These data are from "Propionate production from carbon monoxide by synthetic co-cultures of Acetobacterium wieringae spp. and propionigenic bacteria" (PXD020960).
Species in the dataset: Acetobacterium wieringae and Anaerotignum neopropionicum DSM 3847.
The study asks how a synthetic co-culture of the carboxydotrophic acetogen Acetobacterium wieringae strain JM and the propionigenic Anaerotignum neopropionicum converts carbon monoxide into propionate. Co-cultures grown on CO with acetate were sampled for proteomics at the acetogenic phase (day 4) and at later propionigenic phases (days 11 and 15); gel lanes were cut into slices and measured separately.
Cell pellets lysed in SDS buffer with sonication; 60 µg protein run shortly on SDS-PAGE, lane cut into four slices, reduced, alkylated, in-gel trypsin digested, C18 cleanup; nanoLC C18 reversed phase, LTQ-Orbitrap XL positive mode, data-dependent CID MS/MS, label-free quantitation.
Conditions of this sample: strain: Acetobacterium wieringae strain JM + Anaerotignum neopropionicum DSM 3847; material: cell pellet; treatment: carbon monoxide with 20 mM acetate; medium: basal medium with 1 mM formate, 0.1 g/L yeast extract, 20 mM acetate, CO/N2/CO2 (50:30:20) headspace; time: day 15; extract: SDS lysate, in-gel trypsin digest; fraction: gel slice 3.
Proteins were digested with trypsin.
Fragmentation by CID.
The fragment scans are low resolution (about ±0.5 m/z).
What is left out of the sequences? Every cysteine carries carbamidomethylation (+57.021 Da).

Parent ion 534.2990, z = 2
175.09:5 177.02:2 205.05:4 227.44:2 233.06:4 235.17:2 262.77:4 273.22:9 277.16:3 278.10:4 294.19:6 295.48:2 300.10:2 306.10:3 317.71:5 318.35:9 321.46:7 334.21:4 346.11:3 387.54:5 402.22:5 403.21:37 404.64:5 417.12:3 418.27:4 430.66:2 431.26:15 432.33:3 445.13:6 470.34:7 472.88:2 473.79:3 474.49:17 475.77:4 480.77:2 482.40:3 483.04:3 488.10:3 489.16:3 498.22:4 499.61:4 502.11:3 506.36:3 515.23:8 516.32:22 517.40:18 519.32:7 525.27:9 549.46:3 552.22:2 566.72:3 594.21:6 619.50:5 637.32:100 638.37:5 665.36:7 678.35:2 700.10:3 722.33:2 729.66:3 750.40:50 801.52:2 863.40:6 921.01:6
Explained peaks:
- 346.11: y3
- 403.21: y4
- 474.49: y5
- 637.32: y6
- 750.40: y7
- 863.40: y8
- 205.05: b2
- 318.35: b3
- 431.26: b4
- 594.21: b5
- 665.36: b6
- 722.33: b7
- 300.10: b3-H2O
- 177.02: a2
- 525.27: precursor-H2O++
- 638.37: y6 iso1
Matches:
- FGLLYAGAQK 0.50
- FGLIYAGAQK 0.50
Leucine and isoleucine cannot be told apart here.
Observed mass: 1066.583 Da